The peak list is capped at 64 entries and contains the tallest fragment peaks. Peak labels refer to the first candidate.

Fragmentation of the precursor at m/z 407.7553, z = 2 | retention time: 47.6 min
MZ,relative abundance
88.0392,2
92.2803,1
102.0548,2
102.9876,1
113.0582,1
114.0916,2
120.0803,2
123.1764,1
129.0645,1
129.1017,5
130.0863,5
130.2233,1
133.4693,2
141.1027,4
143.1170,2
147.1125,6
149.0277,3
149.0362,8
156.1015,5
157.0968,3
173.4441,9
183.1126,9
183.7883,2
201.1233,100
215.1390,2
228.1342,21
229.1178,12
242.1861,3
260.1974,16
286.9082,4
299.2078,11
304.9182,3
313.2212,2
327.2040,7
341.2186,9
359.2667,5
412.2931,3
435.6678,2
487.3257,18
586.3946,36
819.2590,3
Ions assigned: 147.1125 y1 | 260.1974 y2 | 359.2667 y3 | 228.1342 b2 | 341.2186 b3 | 129.1017 y1-H2O | 130.0863 y1-NH3 | 242.1861 y2-H2O | 313.2212 a3 | 88.0392 immonium D
Best hit: VQLDVLK
Probability: 65%

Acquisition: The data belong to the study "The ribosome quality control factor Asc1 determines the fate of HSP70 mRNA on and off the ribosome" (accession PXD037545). Sampled organism(s): Saccharomyces cerevisiae. Experimental condition: strain: BY4741; material: cell lysate; genotype: Asc1-3xFLAG tagged; treatment: heat shock 42°C; time: 1 h; medium: YPD; extract: anti-FLAG immunoprecipitation. The proteins were cleaved with trypsin. The peptides were measured on Orbitrap Fusion.